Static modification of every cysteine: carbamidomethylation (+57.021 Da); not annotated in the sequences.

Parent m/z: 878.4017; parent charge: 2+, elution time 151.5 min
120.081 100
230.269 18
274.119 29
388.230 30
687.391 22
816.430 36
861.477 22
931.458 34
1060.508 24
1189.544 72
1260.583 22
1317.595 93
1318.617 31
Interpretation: FSGFGAEEDEWINVR (secure, 99%)
Chemical formula: C79H110N20O26
Precursor error: -0.7 ppm
Measured neutral mass: 1754.789 Da
Peak assignments:
120.081 100 F immonium
230.269 18 unknown
274.119 29 b3-H2O
388.230 30 y3
687.391 22 y5
816.430 36 y6
861.477 22 unknown
931.458 34 y7
1060.508 24 y8
1189.544 72 y9
1260.583 22 y10
1317.595 93 y11
1318.617 31 unknown

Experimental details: The protease used was trypsin. Acquisition instrument: Q Exactive.